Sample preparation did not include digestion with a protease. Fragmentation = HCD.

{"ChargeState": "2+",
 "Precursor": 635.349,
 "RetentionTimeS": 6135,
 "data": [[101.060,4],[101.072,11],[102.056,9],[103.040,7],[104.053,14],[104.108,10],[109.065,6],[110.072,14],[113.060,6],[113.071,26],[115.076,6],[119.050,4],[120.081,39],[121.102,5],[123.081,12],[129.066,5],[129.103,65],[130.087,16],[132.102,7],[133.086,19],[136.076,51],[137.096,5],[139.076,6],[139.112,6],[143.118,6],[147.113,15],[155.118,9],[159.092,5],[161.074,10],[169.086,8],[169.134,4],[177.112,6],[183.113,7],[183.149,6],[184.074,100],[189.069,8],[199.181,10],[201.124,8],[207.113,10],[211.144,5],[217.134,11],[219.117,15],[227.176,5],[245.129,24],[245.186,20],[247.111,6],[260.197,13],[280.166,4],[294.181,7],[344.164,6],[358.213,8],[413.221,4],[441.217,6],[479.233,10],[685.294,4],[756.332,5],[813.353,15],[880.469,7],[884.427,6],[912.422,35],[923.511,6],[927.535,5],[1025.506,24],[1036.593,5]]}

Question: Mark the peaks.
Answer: 132.102 y1 | 245.186 y2 | 685.294 b6 | 756.332 b7 | 813.353 b8 | 912.422 b9 | 1025.506 b10 | 227.176 y2-H2O | 201.124 a2 | 884.427 a9 | 110.072 H immonium | 120.081 F immonium

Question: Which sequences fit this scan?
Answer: DLDHGFAGVILI, almost certain, 99%